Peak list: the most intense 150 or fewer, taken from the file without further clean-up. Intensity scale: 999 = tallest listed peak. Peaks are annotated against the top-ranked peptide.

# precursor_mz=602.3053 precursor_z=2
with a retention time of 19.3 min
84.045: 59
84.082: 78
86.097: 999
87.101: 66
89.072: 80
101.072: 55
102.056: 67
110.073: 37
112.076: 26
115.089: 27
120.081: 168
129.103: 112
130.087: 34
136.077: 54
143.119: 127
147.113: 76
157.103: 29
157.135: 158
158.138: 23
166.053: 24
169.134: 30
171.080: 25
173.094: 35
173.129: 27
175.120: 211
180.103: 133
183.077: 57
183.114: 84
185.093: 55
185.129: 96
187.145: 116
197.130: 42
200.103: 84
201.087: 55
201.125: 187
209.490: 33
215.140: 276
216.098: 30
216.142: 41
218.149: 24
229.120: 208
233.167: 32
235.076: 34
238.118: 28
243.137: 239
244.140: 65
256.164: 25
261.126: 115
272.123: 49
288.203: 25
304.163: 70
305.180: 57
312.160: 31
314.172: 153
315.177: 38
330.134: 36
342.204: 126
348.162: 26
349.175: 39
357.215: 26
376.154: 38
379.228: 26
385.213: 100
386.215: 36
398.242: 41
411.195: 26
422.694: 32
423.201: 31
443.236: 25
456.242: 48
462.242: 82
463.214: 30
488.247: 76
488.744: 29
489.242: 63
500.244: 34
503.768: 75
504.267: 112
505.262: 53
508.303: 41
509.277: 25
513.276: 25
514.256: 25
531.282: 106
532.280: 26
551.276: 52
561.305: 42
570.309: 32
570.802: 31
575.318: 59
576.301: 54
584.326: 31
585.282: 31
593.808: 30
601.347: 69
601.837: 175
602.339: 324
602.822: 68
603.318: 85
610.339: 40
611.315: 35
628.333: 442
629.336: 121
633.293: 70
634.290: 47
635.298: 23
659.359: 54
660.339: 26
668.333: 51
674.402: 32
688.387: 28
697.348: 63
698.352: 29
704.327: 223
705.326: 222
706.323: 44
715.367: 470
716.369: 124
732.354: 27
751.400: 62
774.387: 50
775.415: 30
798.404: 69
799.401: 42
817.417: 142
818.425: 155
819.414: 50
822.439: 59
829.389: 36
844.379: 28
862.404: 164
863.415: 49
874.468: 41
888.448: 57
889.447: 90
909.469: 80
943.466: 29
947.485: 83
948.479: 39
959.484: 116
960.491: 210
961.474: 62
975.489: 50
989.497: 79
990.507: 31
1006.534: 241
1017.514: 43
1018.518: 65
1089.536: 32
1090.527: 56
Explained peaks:
84.045 immonium E-18
84.082 immonium K-17
86.097 immonium L/I
87.101 immonium L/I+i
102.056 immonium E
129.103 y1-18
130.087 y1-17
147.113 y1
201.125 a2
218.149 y2
229.120 b2
305.180 y3
342.204 b3
348.162 internal LM[Oxidation]S
376.154 internal DLM[Oxidation]
422.694 y8-18(2+)
488.247 y9(2+)
488.744 y9(2+)+i
489.242 b4
513.276 y5-18
514.256 y5-17
531.282 y5
570.309 parent-64(2+)
611.315 y6-17
628.333 y6
629.336 y6+i
697.348 y7-18
698.352 y7-18+i
715.367 y7
716.369 y7+i
798.404 y8-64
799.401 y8-64+i
862.404 y8
863.415 y8+i
975.489 y9
1090.527 y10
Peptide: LDLM[Oxidation]SPPESAK (confidence 99%)
Mods: oxidation on M4; Formula: C51H86N12O19S; Calculated monoisotopic mass: 1202.5853 Da; From protein: Proton-coupled amino acid transporter 2 (SLC36A2, Q495M3); Protein positions: 18-28; Measured neutral mass: 1202.596 Da
Further peaks fit a co-eluting peptide: LEAAIAEAEER, 2+, precursor 601.31. Ions: y1 175.120, b2 243.137, y2 304.163, b3 314.172, b4 385.213, y5 633.293, y6 704.327, y8 888.448, y9 959.484

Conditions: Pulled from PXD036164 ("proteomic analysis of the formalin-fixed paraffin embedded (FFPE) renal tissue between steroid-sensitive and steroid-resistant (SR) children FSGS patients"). The sample analysed here came from Homo sapiens. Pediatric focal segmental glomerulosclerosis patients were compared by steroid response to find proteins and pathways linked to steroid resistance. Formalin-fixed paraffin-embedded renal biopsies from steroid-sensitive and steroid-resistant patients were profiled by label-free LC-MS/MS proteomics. Sample details: material: kidney biopsy, formalin-fixed paraffin-embedded; clinical group: focal segmental glomerulosclerosis (children). The enzyme used for digestion was trypsin. Setup: Q Exactive HF, HCD.